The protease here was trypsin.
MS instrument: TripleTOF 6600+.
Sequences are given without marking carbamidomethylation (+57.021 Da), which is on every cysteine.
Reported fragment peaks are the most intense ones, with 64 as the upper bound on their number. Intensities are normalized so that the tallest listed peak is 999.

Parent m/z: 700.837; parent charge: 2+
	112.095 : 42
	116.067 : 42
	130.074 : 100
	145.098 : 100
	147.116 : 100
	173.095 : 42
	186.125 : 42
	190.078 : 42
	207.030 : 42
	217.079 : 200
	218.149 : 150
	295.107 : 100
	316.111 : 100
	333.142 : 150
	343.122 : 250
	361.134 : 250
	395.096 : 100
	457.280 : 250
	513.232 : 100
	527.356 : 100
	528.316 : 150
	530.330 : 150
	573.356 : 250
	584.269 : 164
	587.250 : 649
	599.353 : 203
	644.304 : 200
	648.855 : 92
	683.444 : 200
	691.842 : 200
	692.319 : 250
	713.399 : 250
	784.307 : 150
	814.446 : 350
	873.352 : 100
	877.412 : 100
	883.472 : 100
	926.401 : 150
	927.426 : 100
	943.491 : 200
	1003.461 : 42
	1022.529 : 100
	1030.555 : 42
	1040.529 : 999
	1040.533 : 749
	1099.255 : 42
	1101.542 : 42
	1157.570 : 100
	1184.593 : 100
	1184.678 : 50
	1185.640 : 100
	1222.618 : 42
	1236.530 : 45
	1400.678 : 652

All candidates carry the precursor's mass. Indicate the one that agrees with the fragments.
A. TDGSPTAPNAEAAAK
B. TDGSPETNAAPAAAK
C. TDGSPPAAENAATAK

It is B, TDGSPETNAAPAAAK. The b and y ions that match come to 7 for A, 13 for B and 7 for C.

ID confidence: very high, 99%
Interpreted peaks:
147.12  y1
217.08  b2
218.15  y2
333.14  a4
343.12  b4-H2O
361.13  b4
457.28  y5
513.23  internal PETNA
528.32  y6
584.27  internal PETNAA
599.35  y7
691.84  parent-H2O++
692.32  parent-NH3++
713.40  y8
784.31  b8-H2O
814.45  y9
873.35  b9
926.40  b10-H2O
943.49  y10
1022.53  y11-H2O
1040.53  y11
1184.59  y13
1236.53  b14-H2O
1400.68  parent